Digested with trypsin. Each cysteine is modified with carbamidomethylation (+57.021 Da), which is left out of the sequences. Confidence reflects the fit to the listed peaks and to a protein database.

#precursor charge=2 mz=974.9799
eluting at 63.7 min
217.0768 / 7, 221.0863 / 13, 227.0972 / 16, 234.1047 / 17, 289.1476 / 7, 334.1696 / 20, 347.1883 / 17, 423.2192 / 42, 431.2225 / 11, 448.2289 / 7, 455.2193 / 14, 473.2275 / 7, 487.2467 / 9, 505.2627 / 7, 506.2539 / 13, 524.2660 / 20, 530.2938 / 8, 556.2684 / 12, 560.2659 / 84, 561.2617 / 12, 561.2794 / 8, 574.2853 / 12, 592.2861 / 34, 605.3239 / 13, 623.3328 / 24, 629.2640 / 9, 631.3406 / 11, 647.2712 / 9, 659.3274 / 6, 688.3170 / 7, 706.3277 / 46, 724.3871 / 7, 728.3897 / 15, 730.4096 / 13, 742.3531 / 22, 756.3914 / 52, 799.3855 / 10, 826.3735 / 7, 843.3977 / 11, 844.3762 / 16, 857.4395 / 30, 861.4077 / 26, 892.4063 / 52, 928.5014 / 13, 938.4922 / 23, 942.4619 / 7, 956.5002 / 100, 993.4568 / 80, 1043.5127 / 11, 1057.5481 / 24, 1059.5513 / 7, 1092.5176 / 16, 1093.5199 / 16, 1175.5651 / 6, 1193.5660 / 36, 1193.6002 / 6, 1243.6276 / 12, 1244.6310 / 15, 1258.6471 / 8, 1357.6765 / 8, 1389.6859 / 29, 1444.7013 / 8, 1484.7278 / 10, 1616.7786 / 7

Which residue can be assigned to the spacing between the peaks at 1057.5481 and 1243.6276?
Observed 186.0795, residue mass 186.0793, matched to tryptophan (W).

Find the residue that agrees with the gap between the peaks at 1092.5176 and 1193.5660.
The interval measures 101.0484 and matches threonine (T), residue mass 101.0477.

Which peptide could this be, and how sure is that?
GYLPEPVTVTWNSGTLTN, very high

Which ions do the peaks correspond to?
m/z 234.1047: y2
m/z 347.1883: y3
m/z 448.2289: y4
m/z 505.2627: y5
m/z 592.2861: y6
m/z 706.3277: y7
m/z 892.4063: y8
m/z 993.4568: y9
m/z 1092.5176: y10
m/z 1193.5660: y11
m/z 1389.6859: y13
m/z 221.0863: b2
m/z 334.1696: b3
m/z 431.2225: b4
m/z 560.2659: b5
m/z 756.3914: b7
m/z 857.4395: b8
m/z 956.5002: b9
m/z 1057.5481: b10
m/z 1243.6276: b11
m/z 1357.6765: b12
m/z 1444.7013: b13
m/z 217.0768: y2-NH3
m/z 487.2467: y5-H2O
m/z 574.2853: y6-H2O
m/z 688.3170: y7-H2O
m/z 1175.5651: y11-H2O
m/z 938.4922: b9-H2O
m/z 728.3897: a7
m/z 928.5014: a9
m/z 423.2192: internal PEPV
m/z 524.2660: internal PEPVT
m/z 623.3328: internal PEPVTV
m/z 1093.5199: y10 isotope
m/z 1244.6310: b11 isotope

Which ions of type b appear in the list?
b2, b3, b4, b5, b7, b8, b9, b10, b11, b12 and b13.

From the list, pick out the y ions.
y2, y3, y4, y5, y6, y7, y8, y9, y10, y11 and y13.

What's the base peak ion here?
The peak at m/z 956.5002 belongs to b9, i.e. the first 9 residues (GYLPEPVTV), charge 1+.